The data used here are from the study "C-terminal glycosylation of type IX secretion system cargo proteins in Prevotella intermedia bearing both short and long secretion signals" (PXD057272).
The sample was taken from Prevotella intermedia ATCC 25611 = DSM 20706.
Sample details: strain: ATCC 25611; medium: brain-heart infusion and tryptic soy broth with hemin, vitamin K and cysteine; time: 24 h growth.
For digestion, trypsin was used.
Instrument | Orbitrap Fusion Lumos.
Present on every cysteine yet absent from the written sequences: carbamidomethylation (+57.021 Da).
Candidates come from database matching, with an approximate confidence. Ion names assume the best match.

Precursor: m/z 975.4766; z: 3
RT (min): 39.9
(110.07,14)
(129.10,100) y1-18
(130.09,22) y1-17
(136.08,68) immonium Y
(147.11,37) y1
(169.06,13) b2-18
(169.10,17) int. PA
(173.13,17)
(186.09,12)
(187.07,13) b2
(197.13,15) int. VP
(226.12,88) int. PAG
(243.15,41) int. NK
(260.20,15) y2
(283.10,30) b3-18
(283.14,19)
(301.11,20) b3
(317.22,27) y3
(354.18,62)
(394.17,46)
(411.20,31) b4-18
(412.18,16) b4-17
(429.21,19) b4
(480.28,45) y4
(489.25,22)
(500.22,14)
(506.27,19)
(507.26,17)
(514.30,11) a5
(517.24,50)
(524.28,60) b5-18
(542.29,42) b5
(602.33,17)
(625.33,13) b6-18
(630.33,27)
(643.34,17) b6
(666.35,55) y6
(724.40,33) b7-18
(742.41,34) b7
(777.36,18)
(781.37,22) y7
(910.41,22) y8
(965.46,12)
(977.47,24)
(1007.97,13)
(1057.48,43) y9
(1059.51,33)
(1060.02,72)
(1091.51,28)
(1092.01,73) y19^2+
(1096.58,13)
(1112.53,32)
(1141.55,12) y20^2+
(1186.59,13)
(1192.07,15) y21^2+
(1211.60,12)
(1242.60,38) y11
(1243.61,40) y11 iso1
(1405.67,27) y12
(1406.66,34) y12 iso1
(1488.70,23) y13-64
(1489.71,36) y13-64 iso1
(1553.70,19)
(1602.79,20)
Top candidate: EGNKITVPAGQ(deam)YIM(ox)YGKFEDGEYGIK (confidence 0.70) / EGNKITVPAGQYIM(ox)YGKFEDGEYGIK picked at isotope +1 (confidence 0.25)
The 1 Da shift has two readings: isotope or deamidation.
Observed mass: 2923.408 Da